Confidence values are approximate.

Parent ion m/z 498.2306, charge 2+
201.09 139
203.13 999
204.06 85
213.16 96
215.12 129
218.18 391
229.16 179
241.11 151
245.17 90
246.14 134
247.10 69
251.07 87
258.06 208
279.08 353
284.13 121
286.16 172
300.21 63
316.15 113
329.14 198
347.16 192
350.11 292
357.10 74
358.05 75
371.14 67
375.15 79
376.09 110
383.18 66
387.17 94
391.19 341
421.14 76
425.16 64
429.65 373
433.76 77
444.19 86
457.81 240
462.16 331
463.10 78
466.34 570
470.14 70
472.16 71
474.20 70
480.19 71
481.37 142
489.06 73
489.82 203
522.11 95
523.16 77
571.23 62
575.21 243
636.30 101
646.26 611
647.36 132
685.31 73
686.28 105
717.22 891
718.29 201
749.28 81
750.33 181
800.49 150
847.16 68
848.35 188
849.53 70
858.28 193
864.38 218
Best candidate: M(+15.99)MAAIDEAK (50%) or MM(+15.99)AAIDEAK (45%)
Taxon: Bacillus subtilis
Observed mass: 994.447 Da
Interpreted peaks, taking the likeliest candidate: y(7) = 717.22, y(6) = 646.26, y(2) = 218.18, b(2) = 279.08, y(4) = 462.16, b(3) = 350.11, y(5) = 575.21, y(7) 13C = 718.29, y(3)-H2O = 329.14, y(3) = 347.16, y(8) = 848.35, y(2)-NH3 = 201.09, y(6) 13C = 647.36, a(2) = 251.07, y(4)-H2O = 444.19, y(4) 13C = 463.10, b(4) = 421.14, y(8) 13C = 849.53

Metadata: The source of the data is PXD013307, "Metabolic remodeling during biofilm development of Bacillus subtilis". Organism: Bacillus subtilis subsp. subtilis NCIB 3610 = ATCC 6051 = DSM 10. Conditions of this sample: strain: NCIB 3610; material: pellicle biofilm cells; time: 28 h. The protease used was trypsin. Peptide fragmentation: HCD. Fragment masses are of low resolution, good to about 0.5 m/z.